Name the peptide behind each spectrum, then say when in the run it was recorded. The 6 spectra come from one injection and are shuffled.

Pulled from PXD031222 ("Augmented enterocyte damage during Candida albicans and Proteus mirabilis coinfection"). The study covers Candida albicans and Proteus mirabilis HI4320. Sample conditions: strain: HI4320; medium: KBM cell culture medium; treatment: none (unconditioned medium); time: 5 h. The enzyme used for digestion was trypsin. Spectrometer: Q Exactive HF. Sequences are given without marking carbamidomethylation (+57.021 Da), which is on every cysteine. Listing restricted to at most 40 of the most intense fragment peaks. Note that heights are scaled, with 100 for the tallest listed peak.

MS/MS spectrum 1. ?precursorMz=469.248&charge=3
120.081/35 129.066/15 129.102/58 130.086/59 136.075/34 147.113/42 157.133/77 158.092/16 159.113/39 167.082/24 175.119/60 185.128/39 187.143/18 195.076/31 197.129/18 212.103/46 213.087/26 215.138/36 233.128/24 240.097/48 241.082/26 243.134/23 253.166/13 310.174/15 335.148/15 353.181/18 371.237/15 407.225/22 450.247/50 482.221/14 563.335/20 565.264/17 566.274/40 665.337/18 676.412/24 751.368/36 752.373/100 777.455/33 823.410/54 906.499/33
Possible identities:
1. QELEETIRPYK (firm)
Peaks accounted for:
ion	m/z
y(1)-NH3	130.086
y(1)-H2O	129.102
b(2)-H2O	240.097
y(1)	147.113
Imm-Y	136.075
y(7)	906.499
y(6)	777.455
b(2)-NH3	241.082
y(5)	676.412
y(3)	407.225
y(4)	563.335
b(3)-H2O	353.181
TIR internal	371.237
y(2)	310.174
b(4)-H2O	482.221
tR = 35.9 min

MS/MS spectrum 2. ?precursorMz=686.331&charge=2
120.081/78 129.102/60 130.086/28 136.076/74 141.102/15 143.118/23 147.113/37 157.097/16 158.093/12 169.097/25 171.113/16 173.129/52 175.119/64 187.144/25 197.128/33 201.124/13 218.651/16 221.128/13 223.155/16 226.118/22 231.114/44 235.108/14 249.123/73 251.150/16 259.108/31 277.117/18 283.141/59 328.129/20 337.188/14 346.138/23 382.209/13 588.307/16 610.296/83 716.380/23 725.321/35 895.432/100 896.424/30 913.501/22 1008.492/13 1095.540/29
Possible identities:
1. EFSIGIDYGQSR (firm)
Peaks accounted for:
ion	m/z
y(8)	895.432
y(5)	610.296
Imm-F	120.081
Imm-Y	136.076
a(2)	249.123
y(1)	175.119
SI-CO internal	173.129
y(6)	725.321
b(2)-H2O	259.108
y(10)	1095.540
IG-CO internal	143.118
b(3)-H2O	346.138
b(2)	277.117
IG internal	171.113
FS internal	235.108
SI internal	201.124
y(1)-NH3	158.093
tR = 94.3 min

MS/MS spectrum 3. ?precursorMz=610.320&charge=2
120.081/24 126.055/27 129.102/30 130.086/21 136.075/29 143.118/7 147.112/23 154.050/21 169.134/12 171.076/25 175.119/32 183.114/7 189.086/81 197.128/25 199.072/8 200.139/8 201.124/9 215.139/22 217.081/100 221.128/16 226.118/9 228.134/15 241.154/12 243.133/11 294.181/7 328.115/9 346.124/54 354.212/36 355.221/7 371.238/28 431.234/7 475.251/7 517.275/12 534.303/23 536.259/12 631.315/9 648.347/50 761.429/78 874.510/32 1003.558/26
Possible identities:
1. SEEIINYPVR (firm)
Peaks accounted for:
ion	m/z
b(2)	217.081
a(2)	189.086
y(6)	761.429
b(3)	346.124
y(5)	648.347
y(3)-NH3	354.212
y(1)	175.119
y(7)	874.510
Imm-Y	136.075
y(3)	371.238
y(8)	1003.558
PV internal	197.128
y(4)	534.303
EI-CO internal	215.139
IN internal	228.134
PV-CO internal	169.134
y(4)-NH3	517.275
EI internal	243.133
y(5)-NH3	631.315
b(3)-H2O	328.115
IN-CO internal	200.139
b(2)-H2O	199.072
tR = 58.7 min

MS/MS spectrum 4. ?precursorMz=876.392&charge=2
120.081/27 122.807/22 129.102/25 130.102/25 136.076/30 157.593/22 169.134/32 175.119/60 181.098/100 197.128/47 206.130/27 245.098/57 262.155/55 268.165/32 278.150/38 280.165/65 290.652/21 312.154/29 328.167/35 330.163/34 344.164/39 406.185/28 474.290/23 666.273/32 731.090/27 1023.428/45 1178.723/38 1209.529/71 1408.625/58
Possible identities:
1. M(ox)PVAQSVDELMEACR (firm)
Peaks accounted for:
ion	m/z
b(2)-CH4SO	181.098
y(10)	1209.529
b(3)-CH4SO	280.165
y(1)	175.119
y(12)	1408.625
b(2)	245.098
y(8)	1023.428
b(3)	344.164
PVA internal	268.165
y(5)	666.273
y(3)	406.185
tR = 104.7 min

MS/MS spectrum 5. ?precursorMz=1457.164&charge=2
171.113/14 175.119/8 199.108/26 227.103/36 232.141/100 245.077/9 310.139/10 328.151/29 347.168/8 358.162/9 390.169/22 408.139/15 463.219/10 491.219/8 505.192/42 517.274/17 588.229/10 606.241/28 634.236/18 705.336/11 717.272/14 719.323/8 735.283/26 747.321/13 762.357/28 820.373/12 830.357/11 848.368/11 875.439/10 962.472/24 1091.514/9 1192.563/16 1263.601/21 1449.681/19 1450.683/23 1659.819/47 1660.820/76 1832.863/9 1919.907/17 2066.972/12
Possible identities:
1. TPEYDELFSGDPIWATESLGGMGLDGR (firm)
Peaks accounted for:
ion	m/z
y(2)	232.141
y(16) iso1	1660.820
y(16)	1659.819
PEYD internal	505.192
PE internal	227.103
b(3)	328.151
b(5)	606.241
y(8)	762.357
b(2)	199.108
b(6)	735.283
y(10)	962.472
y(14) iso1	1450.683
PEY internal	390.169
y(13)	1263.601
y(14)	1449.681
PEYDE internal	634.236
y(5)	517.274
y(12)	1192.563
EYD internal	408.139
b(6)-H2O	717.272
a(2)	171.113
PEYDEL internal	747.321
a(7)	820.373
y(7)	705.336
b(7)	848.368
b(7)-H2O	830.357
b(5)-H2O	588.229
y(9)	875.439
b(3)-H2O	310.139
a(4)	463.219
DE internal	245.077
DEL internal	358.162
y(11)	1091.514
y(3)	347.168
b(4)	491.219
y(1)	175.119
tR = 171.9 min

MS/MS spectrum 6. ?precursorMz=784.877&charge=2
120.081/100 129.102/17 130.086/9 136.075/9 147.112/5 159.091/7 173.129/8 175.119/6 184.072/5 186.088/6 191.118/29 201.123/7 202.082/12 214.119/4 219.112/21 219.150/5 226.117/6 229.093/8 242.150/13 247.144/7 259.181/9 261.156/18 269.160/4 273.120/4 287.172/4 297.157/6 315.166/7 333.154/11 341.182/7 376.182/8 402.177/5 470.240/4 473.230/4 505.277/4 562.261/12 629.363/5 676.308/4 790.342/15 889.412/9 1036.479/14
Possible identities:
1. FANSLFVNNWDNK (firm)
Peaks accounted for:
ion	m/z
Imm-F	120.081
a(2)	191.118
b(2)	219.112
y(2)	261.156
y(1)-H2O	129.102
y(6)	790.342
y(8)	1036.479
y(4)	562.261
NS internal	202.082
b(3)	333.154
y(7)	889.412
y(1)-NH3	130.086
SL-CO internal	173.129
y(3)	376.182
NN internal	229.093
SL internal	201.123
NSL internal	315.166
Imm-W	159.091
FV internal	247.144
NSL-H2O internal	297.157
AN internal	186.088
y(1)	147.112
NS-H2O internal	184.072
FV-CO internal	219.150
b(4)-H2O	402.177
y(5)	676.308
ANS internal	273.120
VN internal	214.119
tR = 119.5 min